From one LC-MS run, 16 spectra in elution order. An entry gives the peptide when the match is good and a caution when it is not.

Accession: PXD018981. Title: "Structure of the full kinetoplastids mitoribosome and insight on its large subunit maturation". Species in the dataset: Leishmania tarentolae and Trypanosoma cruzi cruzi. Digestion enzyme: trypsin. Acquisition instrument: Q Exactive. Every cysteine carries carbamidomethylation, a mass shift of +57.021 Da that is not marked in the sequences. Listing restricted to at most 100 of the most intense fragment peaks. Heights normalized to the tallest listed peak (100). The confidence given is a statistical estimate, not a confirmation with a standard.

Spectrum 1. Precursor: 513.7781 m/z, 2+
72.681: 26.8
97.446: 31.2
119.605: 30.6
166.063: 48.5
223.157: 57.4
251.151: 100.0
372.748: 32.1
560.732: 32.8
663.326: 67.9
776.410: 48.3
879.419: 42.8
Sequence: LHITYSHR (confidence 0.90)
Molecular formula: C46H71N15O12 | Share of listed intensity explained: 53% | Measured neutral mass: 1025.542 Da | Stretches of unproven order: L1-H2, T4-R8
Peak annotations: a2 (223.16), b2 (251.15), y5 (663.33), y6 (776.41)

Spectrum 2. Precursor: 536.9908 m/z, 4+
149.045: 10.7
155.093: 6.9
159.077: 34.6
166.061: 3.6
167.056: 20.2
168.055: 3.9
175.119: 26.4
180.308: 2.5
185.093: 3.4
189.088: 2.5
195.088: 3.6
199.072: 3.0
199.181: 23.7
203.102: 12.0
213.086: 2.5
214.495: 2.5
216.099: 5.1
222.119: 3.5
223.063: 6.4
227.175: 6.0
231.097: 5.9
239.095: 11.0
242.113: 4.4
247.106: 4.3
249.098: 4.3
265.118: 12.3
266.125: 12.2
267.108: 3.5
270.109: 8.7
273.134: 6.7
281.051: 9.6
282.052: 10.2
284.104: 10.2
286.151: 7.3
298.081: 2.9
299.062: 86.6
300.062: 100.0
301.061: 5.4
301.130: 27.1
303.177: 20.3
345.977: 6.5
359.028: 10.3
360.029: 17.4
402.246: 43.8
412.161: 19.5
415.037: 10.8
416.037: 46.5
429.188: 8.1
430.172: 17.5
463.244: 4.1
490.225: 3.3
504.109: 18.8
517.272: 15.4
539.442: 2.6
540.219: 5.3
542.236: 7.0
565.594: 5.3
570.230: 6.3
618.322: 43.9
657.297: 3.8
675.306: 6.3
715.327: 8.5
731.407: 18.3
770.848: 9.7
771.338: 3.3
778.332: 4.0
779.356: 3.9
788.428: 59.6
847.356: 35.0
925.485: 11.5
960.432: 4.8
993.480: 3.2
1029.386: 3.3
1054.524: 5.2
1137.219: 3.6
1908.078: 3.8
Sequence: GTEYHQSQCEHGITDVQR (confidence 0.99)
Molecular formula: C87H133N29O33S | Share of listed intensity explained: 37% | Measured neutral mass: 2143.934 Da | Stretches of unproven order: G1-T2, E3-Y4, S7-C9
Peak annotations: b2 (159.08), y1 (175.12), b3-H2O (270.11), y2-NH3 (286.15), y2 (303.18), y3 (402.25), internal-EYH-H2O (412.16), internal-YHQ (429.19), internal-EYH (430.17), y8 2+ (463.24), y4 (517.27), y14 3+ (565.59), b5-H2O (570.23), y5 (618.32), y12 2+ (715.33), y6 (731.41), y13-NH3 2+ (770.85), y13 2+ (779.36), y7 (788.43), y8 (925.49), y9 (1054.52)

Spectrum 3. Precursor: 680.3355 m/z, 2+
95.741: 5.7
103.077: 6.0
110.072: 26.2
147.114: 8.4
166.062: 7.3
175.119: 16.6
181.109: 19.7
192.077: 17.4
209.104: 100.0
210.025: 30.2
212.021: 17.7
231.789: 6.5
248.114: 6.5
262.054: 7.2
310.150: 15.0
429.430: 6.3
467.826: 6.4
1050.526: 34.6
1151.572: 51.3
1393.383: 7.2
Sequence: AHTGEAFAATVER (confidence 0.90)
Molecular formula: C58H90N18O20 | Share of listed intensity explained: 66% | Measured neutral mass: 1358.656 Da | Stretches of unproven order: A1-H2, G4-E12
Peak annotations: imm H (110.07), y1 (175.12), a2 (181.11), b2 (209.10), b3 (310.15), y10 (1050.53), y11 (1151.57)

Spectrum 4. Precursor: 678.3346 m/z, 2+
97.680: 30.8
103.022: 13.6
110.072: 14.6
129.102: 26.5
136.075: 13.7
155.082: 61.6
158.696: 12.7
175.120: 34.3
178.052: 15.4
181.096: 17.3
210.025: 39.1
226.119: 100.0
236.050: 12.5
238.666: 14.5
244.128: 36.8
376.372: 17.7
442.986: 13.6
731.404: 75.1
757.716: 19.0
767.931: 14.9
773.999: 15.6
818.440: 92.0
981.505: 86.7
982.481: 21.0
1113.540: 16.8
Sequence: ATAMYSPASTSLR (confidence 0.90)
Molecular formula: C57H94N16O20S | Share of listed intensity explained: 61% | Measured neutral mass: 1354.655 Da | Stretches of unproven order: A1-A3, P7-L12
Peak annotations: imm Y (136.08), b2-H2O (155.08), y1 (175.12), b3-H2O (226.12), b3 (244.13), y7 (731.40), y8 (818.44), y9 (981.51)

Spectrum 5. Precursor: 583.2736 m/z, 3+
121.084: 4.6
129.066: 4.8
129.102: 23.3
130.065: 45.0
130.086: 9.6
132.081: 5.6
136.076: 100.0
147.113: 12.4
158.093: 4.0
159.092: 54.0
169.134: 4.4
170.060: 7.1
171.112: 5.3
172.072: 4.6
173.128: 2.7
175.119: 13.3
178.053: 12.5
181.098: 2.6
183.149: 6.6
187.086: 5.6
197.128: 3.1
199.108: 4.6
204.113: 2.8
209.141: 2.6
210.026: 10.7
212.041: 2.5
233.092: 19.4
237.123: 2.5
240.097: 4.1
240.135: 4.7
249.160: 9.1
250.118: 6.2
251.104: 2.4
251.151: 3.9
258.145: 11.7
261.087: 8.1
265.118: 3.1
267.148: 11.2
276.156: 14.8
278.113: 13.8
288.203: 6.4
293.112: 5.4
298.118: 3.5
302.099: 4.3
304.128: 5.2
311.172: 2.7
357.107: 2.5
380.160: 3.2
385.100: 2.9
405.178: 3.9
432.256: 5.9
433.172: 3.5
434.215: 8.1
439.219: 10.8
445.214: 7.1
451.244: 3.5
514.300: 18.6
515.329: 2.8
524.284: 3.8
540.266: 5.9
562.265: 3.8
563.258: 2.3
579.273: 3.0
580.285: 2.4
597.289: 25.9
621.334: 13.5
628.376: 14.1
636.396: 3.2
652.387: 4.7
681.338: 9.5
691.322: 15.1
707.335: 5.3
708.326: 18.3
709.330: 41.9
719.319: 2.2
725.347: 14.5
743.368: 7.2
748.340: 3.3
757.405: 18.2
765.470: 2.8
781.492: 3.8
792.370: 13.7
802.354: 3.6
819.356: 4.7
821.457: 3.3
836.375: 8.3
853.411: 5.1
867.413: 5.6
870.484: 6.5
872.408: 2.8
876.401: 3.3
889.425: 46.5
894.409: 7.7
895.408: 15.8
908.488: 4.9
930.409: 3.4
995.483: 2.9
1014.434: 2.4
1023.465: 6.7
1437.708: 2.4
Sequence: FFREEWQQGTYEK (confidence 0.99)
Molecular formula: C81H110N20O24 | Share of listed intensity explained: 49% | Measured neutral mass: 1746.799 Da | Stretches of unproven order: F1-R3
Peak annotations: y1-H2O (129.10), y1-NH3 (130.09), imm Y (136.08), y1 (147.11), imm W (159.09), internal-TY-CO (237.12), y2-H2O (258.15), internal-TY (265.12), a2 (267.15), y2 (276.16), internal-YE (293.11), b3-NH3 (434.22), y3 (439.22), b3 (451.24), y4 (540.27), internal-FREE (562.27), b4-NH3 (563.26), y5-H2O (579.27), b4 (580.29), y5 (597.29), a5 (681.34), b5-H2O (691.32), y6-H2O (707.34), y6-NH3 (708.33), b5 (709.33), y6 (725.35), y7-NH3 (836.38), y7 (853.41), a6 (867.41), b6 (895.41), b7 (1023.47)

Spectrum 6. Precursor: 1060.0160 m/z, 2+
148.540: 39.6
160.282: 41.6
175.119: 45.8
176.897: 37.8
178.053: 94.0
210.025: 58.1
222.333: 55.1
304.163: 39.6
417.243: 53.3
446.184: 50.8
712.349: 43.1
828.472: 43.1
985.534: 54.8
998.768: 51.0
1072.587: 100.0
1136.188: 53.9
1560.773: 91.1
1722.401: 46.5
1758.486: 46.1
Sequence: SSAEALSSENASGQNIGVLER (confidence 0.90)
Molecular formula: C85H143N27O36 | Share of listed intensity explained: 42% | Measured neutral mass: 2118.017 Da | Stretches of unproven order: S1-A5, S7-A11, G13-V18
Peak annotations: y1 (175.12), y2 (304.16), y3 (417.24), b5 (446.18), y9 (985.53), y10 (1072.59), y15 (1560.77)

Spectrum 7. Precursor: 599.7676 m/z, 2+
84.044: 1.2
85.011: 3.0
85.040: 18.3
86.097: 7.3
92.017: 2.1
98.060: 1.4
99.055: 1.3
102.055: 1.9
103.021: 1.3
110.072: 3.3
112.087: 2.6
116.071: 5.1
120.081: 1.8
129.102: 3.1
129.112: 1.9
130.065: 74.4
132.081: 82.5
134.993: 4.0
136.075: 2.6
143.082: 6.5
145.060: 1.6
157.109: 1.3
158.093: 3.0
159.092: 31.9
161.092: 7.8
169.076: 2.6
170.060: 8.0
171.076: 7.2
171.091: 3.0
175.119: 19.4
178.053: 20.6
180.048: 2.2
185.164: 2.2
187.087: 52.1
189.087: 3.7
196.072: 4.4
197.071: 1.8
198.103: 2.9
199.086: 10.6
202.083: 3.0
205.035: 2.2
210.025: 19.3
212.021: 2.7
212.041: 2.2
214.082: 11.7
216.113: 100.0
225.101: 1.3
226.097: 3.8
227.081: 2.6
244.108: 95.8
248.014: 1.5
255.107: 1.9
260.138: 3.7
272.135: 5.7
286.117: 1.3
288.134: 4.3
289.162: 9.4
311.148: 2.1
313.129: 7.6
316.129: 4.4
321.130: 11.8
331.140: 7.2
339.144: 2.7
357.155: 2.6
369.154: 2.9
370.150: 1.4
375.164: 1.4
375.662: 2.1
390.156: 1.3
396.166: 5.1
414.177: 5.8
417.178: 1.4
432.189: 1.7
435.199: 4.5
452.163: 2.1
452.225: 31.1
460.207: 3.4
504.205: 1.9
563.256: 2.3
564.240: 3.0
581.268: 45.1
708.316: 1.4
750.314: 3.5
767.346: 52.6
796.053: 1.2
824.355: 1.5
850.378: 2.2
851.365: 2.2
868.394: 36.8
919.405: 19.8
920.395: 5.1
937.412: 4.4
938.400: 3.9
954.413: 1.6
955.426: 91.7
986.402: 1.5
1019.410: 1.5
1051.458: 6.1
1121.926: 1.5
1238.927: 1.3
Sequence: GWSTWEYNR (confidence 0.99)
Molecular formula: C55H71N15O16 | Share of listed intensity explained: 58% | Measured neutral mass: 1197.521 Da | Stretches of unproven order: G1-W2
Peak annotations: imm E-H2O (84.04), imm E (102.06), imm R-NH3 (112.09), imm R (129.11), imm Y (136.08), y1-H2O (157.11), y1-NH3 (158.09), imm W (159.09), internal-ST-CO (161.09), internal-ST-H2O (171.08), y1 (175.12), internal-ST (189.09), a2 (216.11), b2-H2O (226.10), b2 (244.11), internal-TW-CO (260.14), y2-NH3 (272.14), internal-TW (288.13), y2 (289.16), b3-H2O (313.13), internal-WE (316.13), b3 (331.14), internal-WST-H2O (357.16), internal-WST (375.16), y5-NH3 2+ (375.66), b4-H2O (414.18), internal-TWE (417.18), b4 (432.19), y3-NH3 (435.20), y3 (452.23), internal-STWE (504.21), y4-H2O (563.26), y4-NH3 (564.24), y4 (581.27), y5-NH3 (750.31), y5 (767.35), y6-H2O (850.38), y6-NH3 (851.37), y6 (868.39), y7-H2O (937.41), y7-NH3 (938.40), y7 (955.43)

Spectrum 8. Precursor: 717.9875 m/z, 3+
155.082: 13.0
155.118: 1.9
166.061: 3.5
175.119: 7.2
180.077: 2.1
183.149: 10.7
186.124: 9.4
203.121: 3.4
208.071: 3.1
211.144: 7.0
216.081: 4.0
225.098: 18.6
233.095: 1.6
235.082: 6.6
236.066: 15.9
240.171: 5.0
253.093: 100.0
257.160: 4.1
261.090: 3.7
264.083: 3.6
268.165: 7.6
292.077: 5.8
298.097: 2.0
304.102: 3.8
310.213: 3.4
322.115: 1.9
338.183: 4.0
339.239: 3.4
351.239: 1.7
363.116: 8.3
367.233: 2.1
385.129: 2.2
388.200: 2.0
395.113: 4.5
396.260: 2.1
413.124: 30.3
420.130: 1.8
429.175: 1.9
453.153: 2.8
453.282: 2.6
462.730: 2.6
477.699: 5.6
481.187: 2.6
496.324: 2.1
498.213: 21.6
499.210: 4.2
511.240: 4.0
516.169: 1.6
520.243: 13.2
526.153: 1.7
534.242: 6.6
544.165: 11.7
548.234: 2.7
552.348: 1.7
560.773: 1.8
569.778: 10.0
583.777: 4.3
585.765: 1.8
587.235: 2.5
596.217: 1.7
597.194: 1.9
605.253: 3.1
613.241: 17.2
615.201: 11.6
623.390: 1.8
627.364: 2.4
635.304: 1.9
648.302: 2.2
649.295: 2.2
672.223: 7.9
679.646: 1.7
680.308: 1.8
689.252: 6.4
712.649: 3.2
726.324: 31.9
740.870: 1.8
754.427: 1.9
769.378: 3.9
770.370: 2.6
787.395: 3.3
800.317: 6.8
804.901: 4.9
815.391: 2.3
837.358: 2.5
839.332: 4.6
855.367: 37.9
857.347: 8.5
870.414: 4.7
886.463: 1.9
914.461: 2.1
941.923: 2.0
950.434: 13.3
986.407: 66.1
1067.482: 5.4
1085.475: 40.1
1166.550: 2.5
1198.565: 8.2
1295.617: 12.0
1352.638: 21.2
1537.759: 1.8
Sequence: DHCMAGKGPIVMELDCYR (confidence 0.99)
Molecular formula: C89H142N26O28S4 | Share of listed intensity explained: 82% | Measured neutral mass: 2150.941 Da | Stretches of unproven order: none
Peak annotations: internal-GP (155.08), y1 (175.12), internal-PI-CO (183.15), internal-GK (186.12), internal-PI (211.14), a2 (225.10), internal-ME-CO (233.10), b2-H2O (235.08), b2 (253.09), internal-AGK (257.16), internal-ME (261.09), internal-CM-CO (264.08), internal-GPI (268.17), internal-CM (292.08), internal-HC (298.10), internal-PIV (310.21), y2 (338.18), internal-CMA (363.12), internal-GPIV (367.23), a3 (385.13), internal-MAGK (388.20), b3-H2O (395.11), internal-KGPI (396.26), b3 (413.12), b8 2+ (429.18), b9 2+ (477.70), y3-NH3 (481.19), y3 (498.21), a4 (516.17), b4-H2O (526.15), b10 2+ (534.24), b4 (544.17), b11 2+ (583.78), y4-NH3 (596.22), b5-H2O (597.19), y4 (613.24), b5 (615.20), b12 2+ (649.30), b6 (672.22), y17 3+ (679.65), y5 (726.32), y12 2+ (740.87), y13 2+ (769.38), b7 (800.32), y14 2+ (804.90), y6-H2O (837.36), b8-H2O (839.33), y6 (855.37), b8 (857.35), y15 2+ (870.41), y16-NH3 2+ (941.92), y16 2+ (950.43), y7 (986.41), b10 (1067.48), y8 (1085.48), b11 (1166.55), y9 (1198.57), y10 (1295.62), y11 (1352.64), y13 (1537.76)

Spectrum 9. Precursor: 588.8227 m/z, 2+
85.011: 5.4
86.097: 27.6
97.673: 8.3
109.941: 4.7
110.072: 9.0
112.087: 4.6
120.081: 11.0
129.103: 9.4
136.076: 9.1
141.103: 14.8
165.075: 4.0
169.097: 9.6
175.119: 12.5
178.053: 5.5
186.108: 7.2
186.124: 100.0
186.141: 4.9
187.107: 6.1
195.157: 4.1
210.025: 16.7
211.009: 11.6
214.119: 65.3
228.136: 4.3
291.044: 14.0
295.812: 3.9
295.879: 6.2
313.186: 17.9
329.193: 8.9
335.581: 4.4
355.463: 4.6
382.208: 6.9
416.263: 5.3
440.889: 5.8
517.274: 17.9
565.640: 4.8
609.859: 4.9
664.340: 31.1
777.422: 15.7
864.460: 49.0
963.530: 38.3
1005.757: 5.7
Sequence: NVVSLFSTPGR (confidence 0.99)
Molecular formula: C52H85N15O16 | Share of listed intensity explained: 70% | Measured neutral mass: 1175.631 Da | Stretches of unproven order: N1-V2, S7-T8, P9-G10
Peak annotations: imm L/I (86.10), imm R-NH3 (112.09), imm F (120.08), internal-VS-H2O (169.10), y1 (175.12), a2 (186.12), internal-VS (187.11), b2 (214.12), b3 (313.19), y3 (329.19), b4-H2O (382.21), y5 (517.27), y6 (664.34), y7 (777.42), y8 (864.46), y9 (963.53)

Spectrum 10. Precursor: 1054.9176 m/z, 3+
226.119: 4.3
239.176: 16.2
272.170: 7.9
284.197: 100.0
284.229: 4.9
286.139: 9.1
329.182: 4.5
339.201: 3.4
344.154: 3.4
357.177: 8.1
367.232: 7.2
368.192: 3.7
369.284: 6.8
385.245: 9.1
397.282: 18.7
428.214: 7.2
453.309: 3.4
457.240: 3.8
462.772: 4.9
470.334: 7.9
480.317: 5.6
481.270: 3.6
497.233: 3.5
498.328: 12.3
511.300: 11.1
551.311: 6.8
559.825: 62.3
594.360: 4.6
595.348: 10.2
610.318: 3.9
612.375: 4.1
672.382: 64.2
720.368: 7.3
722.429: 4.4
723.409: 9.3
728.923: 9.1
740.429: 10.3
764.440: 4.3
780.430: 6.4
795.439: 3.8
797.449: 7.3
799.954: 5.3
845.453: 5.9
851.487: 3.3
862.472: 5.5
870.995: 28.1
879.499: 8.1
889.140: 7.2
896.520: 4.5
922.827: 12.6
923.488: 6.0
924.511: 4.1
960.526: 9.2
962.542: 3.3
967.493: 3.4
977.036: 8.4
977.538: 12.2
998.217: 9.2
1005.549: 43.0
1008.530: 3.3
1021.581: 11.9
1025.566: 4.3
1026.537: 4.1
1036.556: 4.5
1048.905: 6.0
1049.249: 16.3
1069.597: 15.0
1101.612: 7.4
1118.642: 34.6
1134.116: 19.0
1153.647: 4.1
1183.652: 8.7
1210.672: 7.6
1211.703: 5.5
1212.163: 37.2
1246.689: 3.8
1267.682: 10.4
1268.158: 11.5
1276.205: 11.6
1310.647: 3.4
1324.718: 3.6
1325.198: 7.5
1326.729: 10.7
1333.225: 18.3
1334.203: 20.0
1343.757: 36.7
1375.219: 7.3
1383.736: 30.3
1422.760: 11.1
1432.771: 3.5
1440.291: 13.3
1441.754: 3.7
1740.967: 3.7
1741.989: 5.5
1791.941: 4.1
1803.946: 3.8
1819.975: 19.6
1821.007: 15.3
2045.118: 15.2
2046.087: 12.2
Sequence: GLLLTNQGVEKGPDAAAALPGAPPPGQTLRPR (confidence 0.99)
Molecular formula: C139H232N42O42 | Share of listed intensity explained: 80% | Measured neutral mass: 3161.731 Da | Stretches of unproven order: G1-L2, P13-D14, P25-R30, P31-R32
Peak annotations: internal-PGA (226.12), y2 (272.17), b3 (284.20), internal-GVE (286.14), internal-LTN (329.18), internal-ALPG (339.20), internal-TNQ (344.15), a4 (369.28), b4 (397.28), internal-LTNQ (457.24), y8 2+ (462.77), a5 (470.33), b5-H2O (480.32), internal-PDAAAA (497.23), b5 (498.33), y9 2+ (511.30), y10-NH3 2+ (551.31), y10 2+ (559.83), b6-H2O (594.36), y11 2+ (595.35), b6 (612.38), y13 2+ (672.38), b7-H2O (722.43), b7-NH3 (723.41), y14 2+ (728.92), b7 (740.43), y15 2+ (764.44), b8-NH3 (780.43), b8 (797.45), y16 2+ (799.95), b18-NH3 2+ (845.45), y18 2+ (871.00), b9-NH3 (879.50), b9 (896.52), y29 3+ (960.53), y20 2+ (977.04), y20 2+ isotope (977.54), y30 3+ (998.22), y21 2+ (1005.55), b10-NH3 (1008.53), y9 (1021.58), b10 (1025.57), p-H2O 3+ (1048.91), p-NH3 3+ (1049.25), y22 2+ (1069.60), y10-NH3 (1101.61), y10 (1118.64), y23 2+ (1134.12), b11 (1153.65), y24 2+ (1183.65), b12 (1210.67), y25 2+ (1212.16), y12 (1246.69), y26-NH3 2+ (1267.68), y26 2+ (1276.21), y13-NH3 (1326.73), y27 2+ (1333.23), y13 (1343.76), y28-NH3 2+ (1375.22), y28 2+ (1383.74), b14 (1422.76), y29 2+ (1440.29), y18 (1740.97), b19 (1819.98), b22 (2045.12)

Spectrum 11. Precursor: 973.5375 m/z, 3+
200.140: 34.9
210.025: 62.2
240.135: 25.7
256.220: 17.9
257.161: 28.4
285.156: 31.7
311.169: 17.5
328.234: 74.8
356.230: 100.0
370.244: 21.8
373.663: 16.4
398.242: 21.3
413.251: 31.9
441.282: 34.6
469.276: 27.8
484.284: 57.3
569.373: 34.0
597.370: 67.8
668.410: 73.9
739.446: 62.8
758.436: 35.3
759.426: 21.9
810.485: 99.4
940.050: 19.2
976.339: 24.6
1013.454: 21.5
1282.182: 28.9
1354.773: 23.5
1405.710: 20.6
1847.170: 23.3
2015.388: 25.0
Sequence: KAGVGALAAAPEAGQQQPSNALLPYALRR (confidence 0.85)
Molecular formula: C128H212N40O38 | Share of listed intensity explained: 63% | Measured neutral mass: 2917.591 Da | Stretches of unproven order: K1-A2, P11-R29
Peak annotations: b2 (200.14), b3-NH3 (240.14), b3 (257.16), internal-AGVG (285.16), a4 (328.23), b4 (356.23), b5 (413.25), b6 (484.28), b7 (597.37), b8 (668.41), b9 (739.45), y6-NH3 (758.44), b10 (810.49), y25 2+ (1282.18)

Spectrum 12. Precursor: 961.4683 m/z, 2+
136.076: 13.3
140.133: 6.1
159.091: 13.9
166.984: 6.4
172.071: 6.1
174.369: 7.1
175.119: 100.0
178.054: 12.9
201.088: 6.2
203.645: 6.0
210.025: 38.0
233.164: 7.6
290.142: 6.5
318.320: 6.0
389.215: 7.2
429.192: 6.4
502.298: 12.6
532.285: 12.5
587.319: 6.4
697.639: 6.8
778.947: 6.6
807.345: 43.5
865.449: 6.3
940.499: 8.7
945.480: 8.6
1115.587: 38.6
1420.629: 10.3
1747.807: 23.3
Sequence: LFDRCDGLWQELVDR (confidence 0.99)
Molecular formula: C84H128N24O26S | Share of listed intensity explained: 66% | Measured neutral mass: 1920.922 Da | Stretches of unproven order: L1-R4, C5-D6, G7-L8, W9-E11
Peak annotations: imm W (159.09), y1 (175.12), a2 (233.16), y2 (290.14), y3 (389.22), y4 (502.30), b4 (532.29), b6 (807.35), y7 (945.48), y9 (1115.59), b11 (1420.63), b14 (1747.81)

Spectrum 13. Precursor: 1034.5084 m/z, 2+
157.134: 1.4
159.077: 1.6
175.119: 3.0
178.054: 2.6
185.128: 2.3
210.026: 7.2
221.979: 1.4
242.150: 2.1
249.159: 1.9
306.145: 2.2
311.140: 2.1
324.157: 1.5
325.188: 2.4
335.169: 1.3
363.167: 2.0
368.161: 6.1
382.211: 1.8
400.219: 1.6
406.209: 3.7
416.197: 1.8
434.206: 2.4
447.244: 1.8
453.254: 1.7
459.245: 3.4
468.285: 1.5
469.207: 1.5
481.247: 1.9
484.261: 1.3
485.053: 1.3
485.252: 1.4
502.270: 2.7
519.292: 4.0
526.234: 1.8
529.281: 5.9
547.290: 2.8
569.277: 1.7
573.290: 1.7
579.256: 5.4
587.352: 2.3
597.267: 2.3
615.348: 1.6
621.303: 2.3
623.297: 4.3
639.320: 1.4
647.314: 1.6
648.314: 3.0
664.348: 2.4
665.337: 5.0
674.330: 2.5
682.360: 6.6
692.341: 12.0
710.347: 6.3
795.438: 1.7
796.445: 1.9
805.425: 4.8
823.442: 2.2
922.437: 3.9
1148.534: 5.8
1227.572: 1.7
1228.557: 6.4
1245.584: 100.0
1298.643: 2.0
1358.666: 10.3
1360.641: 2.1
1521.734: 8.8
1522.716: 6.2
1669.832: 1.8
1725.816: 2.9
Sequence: LAGTGFYIPPEWYNHFR (confidence 0.99)
Molecular formula: C101H134N24O24 | Share of listed intensity explained: 74% | Measured neutral mass: 2067.002 Da | Stretches of unproven order: L1-A2, P10-E11, W12-Y13, H15-F16
Peak annotations: a2 (157.13), internal-GT (159.08), y1 (175.12), b2 (185.13), b3 (242.15), internal-TGF (306.15), internal-FY (311.14), internal-PPE (324.16), b4-H2O (325.19), internal-GTGF (363.17), internal-GFY (368.16), b5-H2O (382.21), b5 (400.22), y3 (459.25), internal-TGFY (469.21), internal-GFYI (481.25), a6 (519.29), b6-H2O (529.28), b6 (547.29), y4 (573.29), y9 2+ (623.30), a7 (682.36), b7-H2O (692.34), b7 (710.35), a8 (795.44), b8-H2O (805.43), b8 (823.44), y6 (922.44), y8 (1148.53), y9-H2O (1227.57), y9-NH3 (1228.56), y9 (1245.58), y10 (1358.67), y11 (1521.73), y13 (1725.82)

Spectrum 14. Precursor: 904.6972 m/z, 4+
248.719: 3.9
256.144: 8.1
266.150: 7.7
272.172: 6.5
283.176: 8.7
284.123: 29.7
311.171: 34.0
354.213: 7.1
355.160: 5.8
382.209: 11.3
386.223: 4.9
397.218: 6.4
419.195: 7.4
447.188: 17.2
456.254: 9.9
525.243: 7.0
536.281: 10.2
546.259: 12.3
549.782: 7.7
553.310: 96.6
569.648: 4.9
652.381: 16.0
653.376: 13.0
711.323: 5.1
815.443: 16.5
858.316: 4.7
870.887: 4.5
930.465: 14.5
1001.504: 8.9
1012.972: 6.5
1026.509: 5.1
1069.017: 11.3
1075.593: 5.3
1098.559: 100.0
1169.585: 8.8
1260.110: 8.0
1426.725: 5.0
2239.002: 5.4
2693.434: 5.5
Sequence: GTSAHAWKWWHTQYPWLPNVAPADYVPPSPR (confidence 0.90)
Molecular formula: C173H235N45O42 | Share of listed intensity explained: 78% | Measured neutral mass: 3614.760 Da | Stretches of unproven order: G1-A6, K8-L17, P18-V20, P28-S29, P30-R31
Peak annotations: y2 (272.17), internal-PAD (284.12), internal-PNV (311.17), internal-APAD (355.16), internal-PNVA (382.21), internal-PADY (447.19), y4 (456.25), b6 (525.24), y5-NH3 (536.28), internal-PADYV (546.26), y10 2+ (549.78), y5 (553.31), y6 (652.38), b7 (711.32), y7 (815.44), y8 (930.47), y9 (1001.50), b17 2+ (1069.02), y10 (1098.56), y11 (1169.59)

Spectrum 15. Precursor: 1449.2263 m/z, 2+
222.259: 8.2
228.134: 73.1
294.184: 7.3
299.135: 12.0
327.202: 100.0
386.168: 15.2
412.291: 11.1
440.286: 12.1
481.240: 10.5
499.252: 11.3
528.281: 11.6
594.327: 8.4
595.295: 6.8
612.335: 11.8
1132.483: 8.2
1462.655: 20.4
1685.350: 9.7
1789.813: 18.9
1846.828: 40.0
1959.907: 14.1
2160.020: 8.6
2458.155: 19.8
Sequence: LNVIPSNSLLGPMVTQTDTQEMAYFK (confidence 0.90)
Molecular formula: C128H205N31O41S2 | Share of listed intensity explained: 90% | Measured neutral mass: 2896.438 Da | Stretches of unproven order: L1-N2, P5-N7, S8-L9, P12-V14, T15-T17, D18-M22, A23-Y24, F25-K26
Peak annotations: b2 (228.13), y2 (294.18), internal-PSN (299.14), b3 (327.20), internal-PSNS (386.17), a4 (412.29), b4 (440.29), internal-PSNSL (499.25), y4 (528.28), internal-PSNSLL (612.34), y9 (1132.48), y12 (1462.66), y15 (1789.81), y16 (1846.83), y17 (1959.91), y19 (2160.02), y22 (2458.16)

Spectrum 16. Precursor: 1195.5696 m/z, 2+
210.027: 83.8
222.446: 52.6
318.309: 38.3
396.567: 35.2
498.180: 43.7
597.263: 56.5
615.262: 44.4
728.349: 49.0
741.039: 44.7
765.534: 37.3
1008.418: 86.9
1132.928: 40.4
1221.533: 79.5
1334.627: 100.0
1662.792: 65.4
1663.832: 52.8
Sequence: EGAEEVLNTILNVCNDMGNAVK (confidence 0.60)
Measured neutral mass: 2389.125 Da
Peak annotations: b5-H2O (498.18), b6-H2O (597.26), b6 (615.26), b7 (728.35), y9 (1008.42), y11 (1221.53), y12 (1334.63), y15 (1662.79)